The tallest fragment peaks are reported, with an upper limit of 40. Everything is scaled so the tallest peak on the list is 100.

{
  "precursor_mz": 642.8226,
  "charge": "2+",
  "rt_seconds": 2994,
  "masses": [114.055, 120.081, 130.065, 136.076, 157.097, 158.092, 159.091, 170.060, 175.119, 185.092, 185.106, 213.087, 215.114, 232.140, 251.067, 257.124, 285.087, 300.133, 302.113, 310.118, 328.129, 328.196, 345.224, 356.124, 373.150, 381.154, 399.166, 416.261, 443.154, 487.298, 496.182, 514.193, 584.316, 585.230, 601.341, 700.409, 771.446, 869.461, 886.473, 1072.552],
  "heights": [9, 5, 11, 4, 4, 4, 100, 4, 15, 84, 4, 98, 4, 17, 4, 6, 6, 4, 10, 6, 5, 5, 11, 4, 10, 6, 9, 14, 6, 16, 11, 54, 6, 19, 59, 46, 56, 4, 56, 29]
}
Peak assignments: 175.119 y1; 232.140 y2; 345.224 y3; 416.261 y4; 487.298 y5; 601.341 y6; 700.409 y7; 771.446 y8; 886.473 y9; 1072.552 y10; 213.087 b2; 399.166 b3; 514.193 b4; 585.230 b5; 158.092 y1-NH3; 215.114 y2-NH3; 328.196 y3-NH3; 584.316 y6-NH3; 381.154 b3-H2O; 496.182 b4-H2O; 185.092 a2; 257.124 internal NAA; 302.113 internal DW; 373.150 internal WDA; 159.091 W immonium
Candidate: [+26.0157]-ADWDAVNAAIGR (highly likely, 85%)
Precursor error: +3.7 ppm | Share of listed intensity explained: 91% | Backbone bonds with an ion: 10 of 11 | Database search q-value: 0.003

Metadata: The peptides result from digestion with trypsin. The instrument in this experiment was Q Exactive; ions were fragmented by HCD.